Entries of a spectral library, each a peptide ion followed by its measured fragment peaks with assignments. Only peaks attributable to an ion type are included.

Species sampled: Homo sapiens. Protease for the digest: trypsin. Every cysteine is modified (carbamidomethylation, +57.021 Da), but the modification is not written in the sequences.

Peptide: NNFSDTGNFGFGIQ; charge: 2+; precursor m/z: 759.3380
260.163;33 [y2]
262.115;54 [internal GFG]
317.181;51 [y3]
375.199;87 [internal GFGI]
376.157;68 [b3]
464.245;62 [y4]
578.218;44 [b5]
661.260;36 [b6-H2O]
662.245;65 [b6-NH3]
668.342;100 [y6]
679.265;44 [b6]
850.334;54 [b8]
997.397;42 [b9]
1241.488;64 [b12-NH3]
Match confidence: 99%